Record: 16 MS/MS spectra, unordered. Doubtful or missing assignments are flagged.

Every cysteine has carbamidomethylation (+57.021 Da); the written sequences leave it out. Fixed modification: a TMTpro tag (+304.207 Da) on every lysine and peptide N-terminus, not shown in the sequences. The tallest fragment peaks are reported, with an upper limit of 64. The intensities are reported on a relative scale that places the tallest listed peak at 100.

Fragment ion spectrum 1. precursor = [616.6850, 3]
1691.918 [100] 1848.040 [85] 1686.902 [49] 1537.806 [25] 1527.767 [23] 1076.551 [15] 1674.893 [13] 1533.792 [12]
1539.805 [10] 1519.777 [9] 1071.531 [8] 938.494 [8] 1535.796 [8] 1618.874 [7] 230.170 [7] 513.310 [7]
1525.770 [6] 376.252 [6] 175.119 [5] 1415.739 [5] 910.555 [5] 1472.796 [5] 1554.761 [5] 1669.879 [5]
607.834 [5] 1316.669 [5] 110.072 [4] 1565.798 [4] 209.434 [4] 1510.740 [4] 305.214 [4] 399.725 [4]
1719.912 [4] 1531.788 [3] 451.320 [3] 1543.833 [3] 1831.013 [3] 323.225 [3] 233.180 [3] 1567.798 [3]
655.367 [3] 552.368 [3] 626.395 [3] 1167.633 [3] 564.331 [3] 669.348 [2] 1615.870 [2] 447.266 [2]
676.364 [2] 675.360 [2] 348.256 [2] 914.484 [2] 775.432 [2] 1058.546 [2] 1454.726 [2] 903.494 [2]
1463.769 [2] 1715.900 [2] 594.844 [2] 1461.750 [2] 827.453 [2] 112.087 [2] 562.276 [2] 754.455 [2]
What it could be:
1. AHLQRPCETK (0.90)
Peaks accounted for:
ion	m/z
imm. H	110.072
imm. R-NH3	112.087
whole tag	305.214
a1	348.256
b1	376.252
b5-NH3(2+)	447.266
y1	451.320
b2	513.310
y2	552.368
b3	626.395
b4	754.455
b5	910.555
y5	938.494
b7	1167.633
y9	1472.796
precursor	1848.040

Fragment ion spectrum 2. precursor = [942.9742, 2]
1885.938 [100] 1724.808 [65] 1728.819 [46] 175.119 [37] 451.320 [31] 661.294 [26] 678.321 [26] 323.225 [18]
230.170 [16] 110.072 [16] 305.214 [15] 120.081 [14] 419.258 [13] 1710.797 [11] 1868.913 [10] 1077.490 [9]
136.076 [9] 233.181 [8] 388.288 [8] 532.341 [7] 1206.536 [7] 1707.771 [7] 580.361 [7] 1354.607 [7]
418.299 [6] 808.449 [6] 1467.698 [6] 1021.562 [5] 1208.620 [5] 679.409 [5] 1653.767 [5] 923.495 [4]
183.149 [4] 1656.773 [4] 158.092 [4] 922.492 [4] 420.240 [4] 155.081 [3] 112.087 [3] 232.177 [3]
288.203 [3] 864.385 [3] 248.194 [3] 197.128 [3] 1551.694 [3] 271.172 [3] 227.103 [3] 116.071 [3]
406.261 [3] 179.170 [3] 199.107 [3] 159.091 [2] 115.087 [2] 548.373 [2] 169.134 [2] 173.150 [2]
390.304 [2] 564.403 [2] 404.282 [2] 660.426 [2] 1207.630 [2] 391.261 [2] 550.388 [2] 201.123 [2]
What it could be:
1. NLFENVADW(diox)VADR (0.85)
2. something else (0.15)
Peaks accounted for:
ion	m/z
imm. R-NH3	112.087
imm. F	120.081
y1-NH3	158.092
imm. W	159.091
y1	175.119
whole tag	305.214
a1	391.261
b1	419.258
b2	532.341
y5-NH3	661.294
y5	678.321
b3	679.409
b4	808.449
y7	864.385
b5	922.492
b5 13C	923.495
b6	1021.562
y9	1077.490
y10	1206.536
b8	1207.630

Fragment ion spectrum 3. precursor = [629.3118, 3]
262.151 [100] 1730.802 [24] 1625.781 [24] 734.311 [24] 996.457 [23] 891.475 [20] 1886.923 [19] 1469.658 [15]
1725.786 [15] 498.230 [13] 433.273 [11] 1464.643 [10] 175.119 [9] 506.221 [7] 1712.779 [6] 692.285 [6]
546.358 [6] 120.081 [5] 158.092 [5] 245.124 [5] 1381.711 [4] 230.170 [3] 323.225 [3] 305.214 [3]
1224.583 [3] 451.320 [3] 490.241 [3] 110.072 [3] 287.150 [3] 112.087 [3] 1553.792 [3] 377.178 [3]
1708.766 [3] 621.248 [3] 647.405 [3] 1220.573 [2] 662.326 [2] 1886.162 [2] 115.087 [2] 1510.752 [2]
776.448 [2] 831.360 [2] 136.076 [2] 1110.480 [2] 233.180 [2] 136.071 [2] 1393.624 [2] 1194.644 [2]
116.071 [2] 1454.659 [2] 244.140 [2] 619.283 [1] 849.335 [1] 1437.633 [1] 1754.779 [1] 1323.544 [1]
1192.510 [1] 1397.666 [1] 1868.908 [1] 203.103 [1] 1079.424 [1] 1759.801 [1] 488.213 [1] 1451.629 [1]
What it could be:
1. QLTEDFRADEDSR (0.99)
Peaks accounted for:
ion	m/z
imm. R-NH3	112.087
imm. F	120.081
y1-NH3	158.092
y1	175.119
y2-H2O	244.140
y2-NH3	245.124
y2	262.151
whole tag	305.214
y3	377.178
b1	433.273
y4-H2O	488.213
int(DFRA)	490.241
y8(2+)	498.230
y4	506.221
b2	546.358
y5	621.248
b3	647.405
y6	692.285
b4	776.448
y7-NH3	831.360
b5	891.475
y9	1110.480
b7	1194.644
y11-NH3	1323.544

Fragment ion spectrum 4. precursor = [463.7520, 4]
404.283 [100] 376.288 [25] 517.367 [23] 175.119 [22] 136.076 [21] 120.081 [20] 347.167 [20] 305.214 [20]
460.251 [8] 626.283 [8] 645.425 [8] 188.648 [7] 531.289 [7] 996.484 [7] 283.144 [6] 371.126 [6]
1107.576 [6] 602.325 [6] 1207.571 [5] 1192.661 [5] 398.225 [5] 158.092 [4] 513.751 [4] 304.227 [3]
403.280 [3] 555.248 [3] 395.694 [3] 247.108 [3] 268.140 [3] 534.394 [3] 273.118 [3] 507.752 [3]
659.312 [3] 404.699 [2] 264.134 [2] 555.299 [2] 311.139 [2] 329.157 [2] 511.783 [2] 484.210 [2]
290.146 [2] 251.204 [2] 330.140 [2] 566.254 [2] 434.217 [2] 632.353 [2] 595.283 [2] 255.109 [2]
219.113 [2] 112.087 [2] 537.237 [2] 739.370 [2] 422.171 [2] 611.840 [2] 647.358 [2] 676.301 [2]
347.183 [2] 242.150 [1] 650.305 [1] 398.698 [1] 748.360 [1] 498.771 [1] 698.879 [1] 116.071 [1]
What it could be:
1. VIQYFASIAAIGDR, carrying an aluminium ion in place of three protons (+23.958 Da) at an undetermined site (0.90)
Peaks accounted for:
ion	m/z
imm. R-NH3	112.087
imm. F	120.081
imm. Y	136.076
y1-NH3	158.092
y1	175.119
int(FA)	219.113
int(IQ)	242.150
int(YF-CO)	283.144
whole tag	305.214
int(YF)	311.139
y3	371.126
a1	376.288
b1	404.283
y8-H2O(2+)	404.699
y4	484.210
y10-H2O(2+)	513.751
b2	517.367
y5-H2O	537.237
y5	555.248
y11-H2O(2+)	595.283
y6	626.283
b3	645.425
y12-H2O(2+)	659.312
y7	739.370
y11	1207.571

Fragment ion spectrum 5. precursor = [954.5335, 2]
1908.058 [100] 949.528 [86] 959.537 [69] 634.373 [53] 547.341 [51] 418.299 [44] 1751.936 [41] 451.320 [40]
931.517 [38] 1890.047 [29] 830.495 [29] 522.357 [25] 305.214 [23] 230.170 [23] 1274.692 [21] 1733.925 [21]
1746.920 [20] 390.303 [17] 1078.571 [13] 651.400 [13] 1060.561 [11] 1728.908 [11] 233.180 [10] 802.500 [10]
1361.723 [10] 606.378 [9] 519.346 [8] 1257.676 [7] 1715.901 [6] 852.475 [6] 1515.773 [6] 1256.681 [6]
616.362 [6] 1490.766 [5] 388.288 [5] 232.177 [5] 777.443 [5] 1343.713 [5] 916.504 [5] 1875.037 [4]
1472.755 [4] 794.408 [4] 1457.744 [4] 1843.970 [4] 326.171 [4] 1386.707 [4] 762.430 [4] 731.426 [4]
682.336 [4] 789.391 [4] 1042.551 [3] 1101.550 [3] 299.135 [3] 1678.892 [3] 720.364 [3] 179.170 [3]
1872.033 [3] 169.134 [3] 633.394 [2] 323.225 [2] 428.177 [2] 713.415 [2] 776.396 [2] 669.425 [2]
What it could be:
1. LESPVEP(ox)GQEAK (0.35)
2. something else (0.65)
Peaks accounted for:
ion	m/z
int(P(ox)GQ)	299.135
whole tag	305.214
int(PVE)	326.171
a1	390.303
b1	418.299
int(EP(ox)GQ)	428.177
y1	451.320
a2	519.346
y2	522.357
b2	547.341
a3	606.378
b3-H2O	616.362
y3-H2O	633.394
b3	634.373
y3	651.400
b4-H2O	713.415
b4	731.426
y4-NH3	762.430
a5	802.500
b5	830.495
y6-H2O	931.517
y6	949.528
b6	959.537
y7-H2O	1060.561
y7	1078.571
y9-H2O	1256.681
b9	1257.676
y9	1274.692
y10-H2O	1343.713
y10	1361.723
b10	1386.707
b11	1457.744
y11-H2O	1472.755
y11	1490.766
precursor	1908.058

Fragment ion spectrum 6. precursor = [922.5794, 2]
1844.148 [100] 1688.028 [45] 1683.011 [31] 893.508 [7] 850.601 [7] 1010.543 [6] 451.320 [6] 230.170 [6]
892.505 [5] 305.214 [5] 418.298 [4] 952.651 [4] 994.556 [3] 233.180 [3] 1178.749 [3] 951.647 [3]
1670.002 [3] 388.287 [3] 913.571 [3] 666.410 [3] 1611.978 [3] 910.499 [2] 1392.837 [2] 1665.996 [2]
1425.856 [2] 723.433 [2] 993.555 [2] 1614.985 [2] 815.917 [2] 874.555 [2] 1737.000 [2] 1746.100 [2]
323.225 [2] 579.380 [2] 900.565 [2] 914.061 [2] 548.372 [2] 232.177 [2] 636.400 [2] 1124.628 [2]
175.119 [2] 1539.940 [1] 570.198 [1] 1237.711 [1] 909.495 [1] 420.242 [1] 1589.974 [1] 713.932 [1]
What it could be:
1. LKTPESQK via the M+1 peak (0.85)
2. something else (0.15)
Peaks accounted for:
ion	m/z
whole tag	305.214
b1	418.298
y1	451.320
y2	579.380
y3	666.410
b2	850.601
y5	892.505
y5 13C	893.508
precursor-NH3(2+)	913.571
b3	951.647
b3 13C	952.651
y6	993.555
y6 13C	994.556
b7	1392.837
y7	1425.856

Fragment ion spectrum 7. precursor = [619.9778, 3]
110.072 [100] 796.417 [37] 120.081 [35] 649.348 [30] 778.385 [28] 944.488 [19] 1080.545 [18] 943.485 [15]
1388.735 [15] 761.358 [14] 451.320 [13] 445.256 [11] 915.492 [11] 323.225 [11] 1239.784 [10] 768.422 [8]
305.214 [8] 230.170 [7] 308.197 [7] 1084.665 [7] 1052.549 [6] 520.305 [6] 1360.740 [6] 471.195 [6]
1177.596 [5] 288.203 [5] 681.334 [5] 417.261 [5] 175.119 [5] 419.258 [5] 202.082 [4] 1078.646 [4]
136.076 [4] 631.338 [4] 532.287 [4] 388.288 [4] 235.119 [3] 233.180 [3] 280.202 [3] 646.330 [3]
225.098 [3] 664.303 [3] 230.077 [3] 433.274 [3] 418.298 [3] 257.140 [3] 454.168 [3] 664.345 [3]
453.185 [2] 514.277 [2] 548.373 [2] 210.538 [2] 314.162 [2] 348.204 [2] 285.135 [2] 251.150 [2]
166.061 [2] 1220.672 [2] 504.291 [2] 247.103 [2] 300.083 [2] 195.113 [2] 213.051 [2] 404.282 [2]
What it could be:
1. NTEFFHPPIHSNN (0.99)
Peaks accounted for:
ion	m/z
imm. H	110.072
imm. F	120.081
int(PP)	195.113
int(SN)	202.082
int(HS)	225.098
y2-NH3	230.077
int(HP)	235.119
y2	247.103
int(IH)	251.150
int(FH-CO)	257.140
int(FH)	285.135
whole tag	305.214
int(PPI)	308.197
int(PIH)	348.204
b1	419.258
int(HPPI)	445.256
y4-H2O	453.185
y4-NH3	454.168
y4	471.195
b2	520.305
int(PPIHS)	532.287
b3-H2O	631.338
int(PPIHSN)	646.330
b3	649.348
y6-NH3	664.303
y6	681.334
y7-NH3	761.358
a4	768.422
y7	778.385
b4	796.417
a5	915.492
b5	943.485
a6	1052.549
b6	1080.545
b7	1177.596

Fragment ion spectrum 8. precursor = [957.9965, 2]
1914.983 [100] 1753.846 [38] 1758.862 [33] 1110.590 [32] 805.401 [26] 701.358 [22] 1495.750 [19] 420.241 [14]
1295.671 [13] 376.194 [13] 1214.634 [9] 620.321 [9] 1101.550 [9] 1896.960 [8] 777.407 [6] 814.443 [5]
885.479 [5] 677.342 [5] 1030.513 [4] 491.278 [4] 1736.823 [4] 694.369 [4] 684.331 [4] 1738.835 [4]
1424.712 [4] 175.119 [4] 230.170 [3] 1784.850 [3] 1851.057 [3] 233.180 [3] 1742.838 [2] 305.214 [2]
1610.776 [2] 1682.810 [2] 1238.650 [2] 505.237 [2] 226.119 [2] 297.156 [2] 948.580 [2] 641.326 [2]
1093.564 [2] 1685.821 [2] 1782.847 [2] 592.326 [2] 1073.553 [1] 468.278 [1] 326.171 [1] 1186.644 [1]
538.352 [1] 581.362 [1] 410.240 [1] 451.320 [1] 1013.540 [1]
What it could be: no confident match

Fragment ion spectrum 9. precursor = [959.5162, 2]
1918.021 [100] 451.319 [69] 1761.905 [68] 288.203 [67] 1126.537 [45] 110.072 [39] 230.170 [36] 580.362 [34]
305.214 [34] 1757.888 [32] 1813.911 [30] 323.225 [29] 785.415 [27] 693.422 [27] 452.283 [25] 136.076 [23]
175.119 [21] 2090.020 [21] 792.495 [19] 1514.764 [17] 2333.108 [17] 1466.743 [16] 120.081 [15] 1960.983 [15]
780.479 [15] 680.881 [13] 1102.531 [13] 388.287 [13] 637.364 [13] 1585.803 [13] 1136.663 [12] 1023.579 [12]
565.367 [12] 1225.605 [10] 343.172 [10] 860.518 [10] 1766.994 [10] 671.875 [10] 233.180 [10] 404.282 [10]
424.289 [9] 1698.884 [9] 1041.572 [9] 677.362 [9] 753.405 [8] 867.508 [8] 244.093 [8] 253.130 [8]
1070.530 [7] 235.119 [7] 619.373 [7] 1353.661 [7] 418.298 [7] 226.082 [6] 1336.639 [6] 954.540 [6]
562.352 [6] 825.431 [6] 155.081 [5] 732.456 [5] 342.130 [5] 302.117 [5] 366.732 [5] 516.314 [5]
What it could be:
1. FLQVPEDITVEE(-h2o)GR (0.45)
2. FLQVPEDIT(-h2o)VEEGR (0.25)
3. FLQVPEDITVE(-h2o)EGR (0.15)
4. something else (0.15)
The peaks do not settle the modification site.
Peaks accounted for, taking the likeliest candidate:
ion	m/z
imm. F	120.081
y1	175.119
whole tag	305.214
int(PED)	342.130
y3	343.172
a1	424.289
b1	452.283
b2	565.367
b3	693.422
y7	785.415
b4	792.495
y10	1126.537
y11	1225.605
y12-NH3	1336.639
y12	1353.661
y13	1466.743
precursor	1918.021

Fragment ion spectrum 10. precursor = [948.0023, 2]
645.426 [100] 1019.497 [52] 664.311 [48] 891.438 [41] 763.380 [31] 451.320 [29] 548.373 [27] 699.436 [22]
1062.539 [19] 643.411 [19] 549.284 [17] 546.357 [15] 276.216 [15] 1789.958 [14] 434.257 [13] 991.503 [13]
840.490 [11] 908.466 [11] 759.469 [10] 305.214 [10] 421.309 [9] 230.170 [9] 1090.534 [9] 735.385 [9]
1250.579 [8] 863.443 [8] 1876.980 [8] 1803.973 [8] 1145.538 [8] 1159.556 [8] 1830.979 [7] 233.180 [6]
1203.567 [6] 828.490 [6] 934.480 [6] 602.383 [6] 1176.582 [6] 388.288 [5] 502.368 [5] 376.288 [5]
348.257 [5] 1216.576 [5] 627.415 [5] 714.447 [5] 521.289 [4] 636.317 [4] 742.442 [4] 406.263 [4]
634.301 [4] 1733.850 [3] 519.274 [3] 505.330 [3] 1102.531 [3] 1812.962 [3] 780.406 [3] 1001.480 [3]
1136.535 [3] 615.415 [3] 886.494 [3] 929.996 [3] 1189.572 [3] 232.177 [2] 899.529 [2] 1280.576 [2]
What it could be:
1. EDDVQPM(ox)NPPK via the M+1 peak (0.80)
2. EDDVQP(ox)MNPPK via the M+1 peak (0.20)
The peaks do not settle the modification site.
Peaks accounted for, taking the likeliest candidate:
ion	m/z
whole tag	305.214
a1	406.263
b1	434.257
y1	451.320
a2	521.289
y2	548.373
b2	549.284
y3-H2O	627.415
a3	636.317
y3	645.426
b3	664.311
a4	735.385
y4-NH3	742.442
y4	759.469
b4	763.380
a5	863.443
b5	891.438

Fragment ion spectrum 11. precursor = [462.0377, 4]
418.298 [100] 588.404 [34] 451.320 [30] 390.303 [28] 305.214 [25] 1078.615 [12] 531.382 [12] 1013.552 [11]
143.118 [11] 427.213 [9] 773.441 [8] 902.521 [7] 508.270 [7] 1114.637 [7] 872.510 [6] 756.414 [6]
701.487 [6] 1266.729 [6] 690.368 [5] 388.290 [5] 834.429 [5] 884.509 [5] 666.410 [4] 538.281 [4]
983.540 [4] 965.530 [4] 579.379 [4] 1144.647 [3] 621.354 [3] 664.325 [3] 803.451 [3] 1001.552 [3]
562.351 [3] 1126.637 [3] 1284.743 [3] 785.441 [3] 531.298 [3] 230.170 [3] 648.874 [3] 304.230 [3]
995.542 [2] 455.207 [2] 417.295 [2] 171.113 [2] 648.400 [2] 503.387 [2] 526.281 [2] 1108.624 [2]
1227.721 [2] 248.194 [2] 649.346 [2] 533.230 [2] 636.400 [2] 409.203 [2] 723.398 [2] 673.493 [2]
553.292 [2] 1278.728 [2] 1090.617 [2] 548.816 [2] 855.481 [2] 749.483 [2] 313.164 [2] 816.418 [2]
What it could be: unassigned

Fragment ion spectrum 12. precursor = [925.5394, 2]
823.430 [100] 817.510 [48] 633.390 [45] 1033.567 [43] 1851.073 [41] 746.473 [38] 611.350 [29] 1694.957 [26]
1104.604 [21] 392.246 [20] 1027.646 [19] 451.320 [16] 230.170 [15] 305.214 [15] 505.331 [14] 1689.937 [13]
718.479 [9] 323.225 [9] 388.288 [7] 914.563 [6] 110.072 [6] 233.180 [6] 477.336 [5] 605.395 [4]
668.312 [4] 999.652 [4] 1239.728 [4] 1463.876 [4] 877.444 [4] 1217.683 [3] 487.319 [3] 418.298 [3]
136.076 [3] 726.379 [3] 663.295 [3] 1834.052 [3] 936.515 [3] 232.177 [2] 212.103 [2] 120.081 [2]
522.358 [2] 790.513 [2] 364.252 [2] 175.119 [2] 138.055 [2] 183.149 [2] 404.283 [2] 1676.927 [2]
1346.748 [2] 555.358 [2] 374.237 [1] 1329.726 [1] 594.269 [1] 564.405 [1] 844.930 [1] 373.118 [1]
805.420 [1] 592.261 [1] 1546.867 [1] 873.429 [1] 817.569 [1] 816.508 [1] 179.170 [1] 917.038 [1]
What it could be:
1. SIQIAPIPDCK (0.99)
Peaks accounted for:
ion	m/z
whole tag	305.214
a1	364.252
int(PDC)	373.118
b1	392.246
y1	451.320
a2	477.336
b2-H2O	487.319
b2	505.331
a3	605.395
y2	611.350
b3	633.390
a4	718.479
y3	726.379
b4	746.473
y4-H2O	805.420
b5	817.510
y4	823.430
b6	914.563
y5	936.515
a7	999.652
b7	1027.646
y6	1033.567
y7	1104.604
y8	1217.683
b9	1239.728

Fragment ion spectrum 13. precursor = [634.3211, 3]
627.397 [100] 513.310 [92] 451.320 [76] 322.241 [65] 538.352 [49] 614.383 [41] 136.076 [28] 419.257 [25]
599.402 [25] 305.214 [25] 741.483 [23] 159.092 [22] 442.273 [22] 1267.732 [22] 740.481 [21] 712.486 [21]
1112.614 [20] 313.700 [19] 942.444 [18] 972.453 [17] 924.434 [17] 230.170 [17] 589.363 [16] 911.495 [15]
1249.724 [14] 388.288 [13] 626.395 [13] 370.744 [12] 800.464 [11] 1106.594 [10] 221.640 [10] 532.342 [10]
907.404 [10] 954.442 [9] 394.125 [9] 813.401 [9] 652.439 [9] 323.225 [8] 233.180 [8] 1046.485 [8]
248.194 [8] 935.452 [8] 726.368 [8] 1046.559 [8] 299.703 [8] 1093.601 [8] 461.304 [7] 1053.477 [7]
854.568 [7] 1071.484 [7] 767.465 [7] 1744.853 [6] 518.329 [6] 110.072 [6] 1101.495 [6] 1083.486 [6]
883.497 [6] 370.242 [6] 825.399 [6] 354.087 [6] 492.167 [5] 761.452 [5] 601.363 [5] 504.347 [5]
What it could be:
1. NISEAEEWYK and an aluminium ion in place of three protons (+23.958 Da), position not fixed by the fragments (0.90)
Peaks accounted for:
ion	m/z
imm. Y	136.076
imm. W	159.092
whole tag	305.214
int(E(al)AE)	354.087
b1	419.257
y1	451.320
a2	504.347
b2	532.342
b3-H2O	601.363
y2	614.383
y3	800.464
b5-H2O	825.399
y4-H2O	911.495
b6-H2O	954.442
b6	972.453
b7-H2O	1083.486
b7	1101.495

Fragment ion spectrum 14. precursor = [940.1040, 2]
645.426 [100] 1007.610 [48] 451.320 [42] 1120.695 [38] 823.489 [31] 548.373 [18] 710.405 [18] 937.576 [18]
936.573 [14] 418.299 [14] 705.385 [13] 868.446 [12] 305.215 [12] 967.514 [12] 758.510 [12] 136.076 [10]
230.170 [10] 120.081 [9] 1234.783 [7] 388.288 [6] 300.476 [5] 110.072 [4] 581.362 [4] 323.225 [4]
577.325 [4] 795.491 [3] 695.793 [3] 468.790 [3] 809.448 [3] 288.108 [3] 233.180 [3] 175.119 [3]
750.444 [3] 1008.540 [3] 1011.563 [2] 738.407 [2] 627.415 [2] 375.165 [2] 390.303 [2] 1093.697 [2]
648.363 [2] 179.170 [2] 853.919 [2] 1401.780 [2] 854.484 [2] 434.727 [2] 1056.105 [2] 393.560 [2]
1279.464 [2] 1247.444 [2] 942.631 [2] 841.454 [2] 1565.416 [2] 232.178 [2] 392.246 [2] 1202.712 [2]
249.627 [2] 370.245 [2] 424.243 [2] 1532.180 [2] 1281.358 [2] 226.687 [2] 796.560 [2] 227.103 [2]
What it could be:
1. LYELLALLPPK via the M+1 peak (0.99)
Peaks accounted for:
ion	m/z
imm. Y	136.076
whole tag	305.215
a1	390.303
b1	418.299
y1	451.320
y2	548.373
b2	581.362
y3-H2O	627.415
y3	645.426
b3	710.405
y4	758.510
a4	795.491
b4	823.489
b5	936.573
b5 13C	937.576
y6	942.631
b6	1007.610
b7	1120.695

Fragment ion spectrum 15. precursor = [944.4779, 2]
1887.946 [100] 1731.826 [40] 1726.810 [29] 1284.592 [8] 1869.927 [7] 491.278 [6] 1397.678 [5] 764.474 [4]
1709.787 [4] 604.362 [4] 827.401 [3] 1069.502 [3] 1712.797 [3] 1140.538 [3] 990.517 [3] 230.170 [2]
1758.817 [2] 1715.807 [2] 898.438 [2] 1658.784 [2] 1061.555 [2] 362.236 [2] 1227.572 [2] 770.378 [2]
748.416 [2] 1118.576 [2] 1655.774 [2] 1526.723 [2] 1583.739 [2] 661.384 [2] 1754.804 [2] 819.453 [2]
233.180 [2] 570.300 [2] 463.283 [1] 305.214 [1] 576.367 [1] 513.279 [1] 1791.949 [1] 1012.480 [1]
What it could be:
1. GEIGSAGNAGP(ox)SGPSGPR (0.75)
2. something else (0.25)
Peaks accounted for:
ion	m/z
whole tag	305.214
b1	362.236
a2	463.283
b2	491.278
y5	513.279
y6	570.300
a3	576.367
b3	604.362
b4	661.384
b5	748.416
y8	770.378
b6	819.453
y9	827.401
y10	898.438
b8	990.517
y11	1012.480
b9	1061.555
y12	1069.502
b10	1118.576
y13	1140.538
y14	1227.572
y15	1284.592
y16	1397.678
y17	1526.723
precursor	1887.946

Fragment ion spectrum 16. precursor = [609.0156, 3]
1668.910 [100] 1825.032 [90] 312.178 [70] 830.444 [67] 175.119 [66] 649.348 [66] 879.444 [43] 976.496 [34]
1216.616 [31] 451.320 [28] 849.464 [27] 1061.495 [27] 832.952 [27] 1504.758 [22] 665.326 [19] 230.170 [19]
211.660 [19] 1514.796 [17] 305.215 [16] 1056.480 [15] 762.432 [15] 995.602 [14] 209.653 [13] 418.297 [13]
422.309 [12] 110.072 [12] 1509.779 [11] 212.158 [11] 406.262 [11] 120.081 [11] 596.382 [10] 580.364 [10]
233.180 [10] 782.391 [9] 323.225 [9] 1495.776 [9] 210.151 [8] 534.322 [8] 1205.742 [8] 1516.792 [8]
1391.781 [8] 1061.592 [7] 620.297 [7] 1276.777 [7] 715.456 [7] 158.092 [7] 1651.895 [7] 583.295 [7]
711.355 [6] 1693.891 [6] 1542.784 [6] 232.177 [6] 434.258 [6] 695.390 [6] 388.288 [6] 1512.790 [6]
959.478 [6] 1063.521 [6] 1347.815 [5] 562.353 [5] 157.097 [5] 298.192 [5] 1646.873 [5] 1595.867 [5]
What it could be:
1. EKEPIAASTN(deam)R (0.98)
Peaks accounted for:
ion	m/z
y1-NH3	158.092
y1	175.119
whole tag	305.215
a1	406.262
b1	434.258
y6	620.297
y8	830.444
y9	959.478
b3	995.602
b5	1205.742
b6	1276.777
b7	1347.815
y10	1391.781
precursor	1825.032

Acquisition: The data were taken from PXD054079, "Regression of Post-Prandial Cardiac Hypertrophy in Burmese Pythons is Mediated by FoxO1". Sample source (organism): Python bivittatus. Digestion enzyme: trypsin. Mass spectrometer used: Q Exactive HF-X. Where isotope peaks gave a fragment's charge, it was converted to its singly charged m/z.